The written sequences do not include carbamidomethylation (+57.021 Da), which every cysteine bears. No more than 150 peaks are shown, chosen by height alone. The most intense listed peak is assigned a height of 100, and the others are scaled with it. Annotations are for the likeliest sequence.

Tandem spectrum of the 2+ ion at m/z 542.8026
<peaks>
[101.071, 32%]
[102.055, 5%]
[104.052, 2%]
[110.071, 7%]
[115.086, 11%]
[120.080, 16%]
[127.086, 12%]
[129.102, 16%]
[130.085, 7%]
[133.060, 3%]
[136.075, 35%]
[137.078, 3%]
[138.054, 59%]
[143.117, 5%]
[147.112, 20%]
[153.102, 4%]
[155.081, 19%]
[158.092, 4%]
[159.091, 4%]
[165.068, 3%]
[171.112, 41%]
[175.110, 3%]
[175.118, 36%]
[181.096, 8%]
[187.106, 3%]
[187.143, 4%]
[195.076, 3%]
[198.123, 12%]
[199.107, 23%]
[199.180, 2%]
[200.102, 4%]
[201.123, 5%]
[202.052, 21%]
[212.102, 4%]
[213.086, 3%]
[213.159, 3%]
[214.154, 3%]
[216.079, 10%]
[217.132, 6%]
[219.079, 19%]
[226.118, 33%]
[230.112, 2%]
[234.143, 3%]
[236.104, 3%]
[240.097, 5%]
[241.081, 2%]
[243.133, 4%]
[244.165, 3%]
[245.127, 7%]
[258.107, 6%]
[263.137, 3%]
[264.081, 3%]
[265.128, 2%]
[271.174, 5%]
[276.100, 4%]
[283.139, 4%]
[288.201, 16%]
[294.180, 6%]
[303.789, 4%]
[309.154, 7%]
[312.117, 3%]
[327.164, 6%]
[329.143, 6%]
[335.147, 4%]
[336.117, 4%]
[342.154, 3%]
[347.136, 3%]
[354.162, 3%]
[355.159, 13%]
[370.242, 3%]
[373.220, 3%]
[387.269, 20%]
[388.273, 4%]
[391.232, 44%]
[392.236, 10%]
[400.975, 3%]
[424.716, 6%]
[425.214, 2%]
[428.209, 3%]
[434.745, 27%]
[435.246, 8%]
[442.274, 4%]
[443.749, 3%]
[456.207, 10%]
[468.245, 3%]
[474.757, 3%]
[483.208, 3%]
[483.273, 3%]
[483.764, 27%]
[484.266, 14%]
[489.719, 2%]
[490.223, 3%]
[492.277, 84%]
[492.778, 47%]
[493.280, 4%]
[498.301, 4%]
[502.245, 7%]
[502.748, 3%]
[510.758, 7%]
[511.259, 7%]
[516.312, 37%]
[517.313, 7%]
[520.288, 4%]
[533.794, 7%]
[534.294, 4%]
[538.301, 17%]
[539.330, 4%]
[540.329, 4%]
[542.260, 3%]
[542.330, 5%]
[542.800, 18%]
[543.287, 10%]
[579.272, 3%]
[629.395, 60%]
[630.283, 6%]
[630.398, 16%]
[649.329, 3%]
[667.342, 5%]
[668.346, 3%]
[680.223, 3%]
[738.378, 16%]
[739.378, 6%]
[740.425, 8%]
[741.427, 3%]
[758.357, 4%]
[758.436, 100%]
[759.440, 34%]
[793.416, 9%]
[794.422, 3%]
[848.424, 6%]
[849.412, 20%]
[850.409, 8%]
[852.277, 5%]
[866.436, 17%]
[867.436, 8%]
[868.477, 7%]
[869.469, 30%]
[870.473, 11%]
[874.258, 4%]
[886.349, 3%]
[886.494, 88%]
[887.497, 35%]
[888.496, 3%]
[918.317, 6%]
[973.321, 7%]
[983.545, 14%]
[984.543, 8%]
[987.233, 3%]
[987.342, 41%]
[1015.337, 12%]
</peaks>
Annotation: 101.07 [Q immonium] | 102.06 [E immonium] | 158.09 [y1-NH3] | 171.11 [a2] | 175.12 [y1] | 181.10 [b2-H2O] | 198.12 [int. PQ-CO] | 199.11 [b2] | 213.16 [int. VL] | 226.12 [int. PQ] | 230.11 [int. QE-CO] | 240.10 [int. QE-H2O] | 243.13 [int. EL] | 258.11 [int. QE] | 271.17 [y2-NH3] | 288.20 [y2] | 309.15 [b3-H2O] | 327.16 [b3] | 355.16 [int. PQE] | 370.24 [y3-NH3] | 387.27 [y3] | 388.27 [y3 isotope] | 428.21 [a4] | 434.75 [y7-H2O 2+] | 435.25 [y7-H2O 2+ isotope] | 443.75 [y7 2+] | 456.21 [b4] | 468.25 [int. PQEL] | 483.27 [y8-H2O 2+] | 483.76 [y8-NH3 2+] | 484.27 [y8-NH3 2+ isotope] | 492.28 [y8 2+] | 492.78 [y8 2+ isotope] | 493.28 [y8 2+ 2nd isotope] | 498.30 [y4-H2O] | 516.31 [y4] | 517.31 [y4 isotope] | 533.79 [precursor-H2O 2+] | 534.29 [precursor-H2O 2+ isotope] | 542.80 [precursor 2+] | 629.40 [y5] | 630.40 [y5 isotope] | 740.43 [y6-H2O] | 741.43 [y6-H2O isotope] | 758.44 [y6] | 759.44 [y6 isotope] | 868.48 [y7-H2O] | 869.47 [y7-NH3] | 870.47 [y7-NH3 isotope] | 886.49 [y7] | 887.50 [y7 isotope] | 888.50 [y7 2nd isotope] | 983.55 [y8] | 984.54 [y8 isotope]
ID: TPQELEVLR
ID confidence: 99%
Close rivals: nothing close
Elemental formula: C47H81N13O16; Calculated monoisotopic mass: 1083.5924 Da; Matched intensity: 58%; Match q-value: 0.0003; Precursor neutral mass: 1083.591 Da; Order not fixed by the main ion series: none
Likely interfering peptide: AM[Oxidation]QAEFPFK, 2+, precursor 542.76. Ions: 147.11 [y1] | 219.08 [b2] | 294.18 [y2] | 347.14 [b3] | 391.23 [y3] | 538.30 [y4] | 667.34 [y5] | 738.38 [y6] | 866.44 [y7]

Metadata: organism=Actinia fragacea. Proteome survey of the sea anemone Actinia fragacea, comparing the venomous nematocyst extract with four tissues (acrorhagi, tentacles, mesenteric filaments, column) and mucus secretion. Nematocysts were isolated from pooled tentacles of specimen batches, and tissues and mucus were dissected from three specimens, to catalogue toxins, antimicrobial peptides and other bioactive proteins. The protease used was trypsin. Fragmentation: HCD; instrument: Q Exactive HF.